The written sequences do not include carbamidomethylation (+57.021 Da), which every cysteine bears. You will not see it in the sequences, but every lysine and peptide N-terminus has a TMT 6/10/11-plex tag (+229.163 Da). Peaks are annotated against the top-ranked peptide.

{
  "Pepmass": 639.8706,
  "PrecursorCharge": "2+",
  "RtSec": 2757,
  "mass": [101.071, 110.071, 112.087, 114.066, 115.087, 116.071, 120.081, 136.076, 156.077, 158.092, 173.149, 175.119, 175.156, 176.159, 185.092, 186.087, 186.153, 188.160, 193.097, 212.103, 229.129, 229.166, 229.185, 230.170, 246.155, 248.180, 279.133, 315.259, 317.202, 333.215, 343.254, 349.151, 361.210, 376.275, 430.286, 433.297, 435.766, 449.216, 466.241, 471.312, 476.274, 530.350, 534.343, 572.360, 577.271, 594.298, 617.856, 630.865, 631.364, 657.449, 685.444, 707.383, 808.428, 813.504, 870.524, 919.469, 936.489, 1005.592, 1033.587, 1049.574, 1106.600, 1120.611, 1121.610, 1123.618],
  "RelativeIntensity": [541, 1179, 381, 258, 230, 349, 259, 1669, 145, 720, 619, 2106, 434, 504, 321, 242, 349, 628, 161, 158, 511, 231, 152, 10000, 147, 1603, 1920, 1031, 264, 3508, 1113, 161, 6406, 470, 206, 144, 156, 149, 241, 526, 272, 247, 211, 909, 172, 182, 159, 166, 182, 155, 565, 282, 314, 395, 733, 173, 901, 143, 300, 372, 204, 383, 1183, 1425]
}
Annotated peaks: y1 +R 175.12, y2 +A 246.16, y4 +GY 466.24, y5 +Q 594.30, y6 +I 707.38, y7 +T 808.43, y8 +Q 936.49, b1 +I 343.25, b2 +Q 471.31, b3 +T 572.36, b4 +I 685.44, b5 +Q 813.50, b6 +G 870.52, b7 +Y 1033.59, y1-NH3 158.09, y2-NH3 229.13, y4-NH3 449.22, y5-NH3 577.27, y8-NH3 919.47, a1 315.26, a4 657.45, a7 1005.59, prec-H2O++ 630.87, prec-NH3++ 631.36, int(QGY) 349.15, imm(Q) 101.07, imm(R-NH3) 112.09, imm(Y) 136.08, intact tag 230.17
Potential peptides: {"IQTIQGYAR": 0.99}
Mods: only the fixed ones
Elemental formula: C54[13C]4H96N15[15N]O16
Calculated mass: 1277.7295 Da
Precursor error: -2.2 ppm
Matched intensity: 50%
Backbone bonds with an ion: 8 of 8
Source protein: glutathione-disulfide reductase (GSR, A0A669EB03)
Position in protein: 149-157

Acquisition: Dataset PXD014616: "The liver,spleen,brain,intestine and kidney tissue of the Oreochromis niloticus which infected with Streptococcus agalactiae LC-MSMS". Organism(s): Oreochromis niloticus niloticus. Conditions of this sample: fraction: 10. Digestion of the proteins employed trypsin. How were the spectra acquired? On Q Exactive, using HCD.